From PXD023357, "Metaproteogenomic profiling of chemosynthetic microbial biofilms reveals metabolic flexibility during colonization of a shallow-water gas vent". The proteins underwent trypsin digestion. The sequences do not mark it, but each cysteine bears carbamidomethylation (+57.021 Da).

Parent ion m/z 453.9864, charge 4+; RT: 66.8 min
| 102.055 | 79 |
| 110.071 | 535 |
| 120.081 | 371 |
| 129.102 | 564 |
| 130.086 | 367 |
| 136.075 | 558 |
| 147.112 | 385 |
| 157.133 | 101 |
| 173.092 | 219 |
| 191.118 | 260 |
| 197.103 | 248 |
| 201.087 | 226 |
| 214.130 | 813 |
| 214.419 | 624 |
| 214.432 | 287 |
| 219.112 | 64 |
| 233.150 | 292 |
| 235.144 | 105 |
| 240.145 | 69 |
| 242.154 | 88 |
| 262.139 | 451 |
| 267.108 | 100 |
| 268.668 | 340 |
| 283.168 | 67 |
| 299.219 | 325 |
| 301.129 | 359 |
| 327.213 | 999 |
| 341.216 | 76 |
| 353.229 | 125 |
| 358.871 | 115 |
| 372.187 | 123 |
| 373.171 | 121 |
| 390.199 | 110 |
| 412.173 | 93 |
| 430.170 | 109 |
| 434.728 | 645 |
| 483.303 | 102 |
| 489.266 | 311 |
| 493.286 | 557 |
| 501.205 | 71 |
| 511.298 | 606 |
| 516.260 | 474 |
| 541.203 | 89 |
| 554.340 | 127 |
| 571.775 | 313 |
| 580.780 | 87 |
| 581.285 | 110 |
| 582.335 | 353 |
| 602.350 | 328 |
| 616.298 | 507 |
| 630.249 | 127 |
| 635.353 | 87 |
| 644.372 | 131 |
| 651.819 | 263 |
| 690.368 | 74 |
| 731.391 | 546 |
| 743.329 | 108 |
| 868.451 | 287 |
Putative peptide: GRLPSAAEYHEIVQDK
Match confidence: 99%
Also possible: none
Chemical formula: C79H125N23O26
Calculated mass: 1811.9166 Da
Mass error: -0.1 ppm
Explained intensity: 77%
Cleavages seen: 13 of 15
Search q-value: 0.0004
Precursor neutral mass: 1811.916 Da
Stretches of unproven order: G1-R2, P4-S5
Peaks accounted for:
- 147.112: y1
- 262.139: y2
- 390.199: y3
- 489.266: y4
- 602.350: y5
- 731.391: y6
- 868.451: y7
- 434.728: y7^2
- 516.260: y8^2
- 580.780: y9^2
- 616.298: y10^2
- 651.819: y11^2
- 214.130: b2
- 327.213: b3
- 511.298: b5
- 582.335: b6
- 129.102: y1-H2O
- 130.086: y1-NH3
- 372.187: y3-H2O
- 373.171: y3-NH3
- 571.775: y9-H2O^2
- 197.103: b2-NH3
- 493.286: b5-H2O
- 299.219: a3
- 483.303: a5
- 554.340: a6
- 173.092: int AE-CO
- 201.087: int AE
- 267.108: int HE
- 301.129: int YH
- 341.216: int IVQ
- 430.170: int EYH
- 501.205: int AEYH
- 102.055: immonium E
- 110.071: immonium H
- 136.075: immonium Y
- 581.285: y9^2 M+1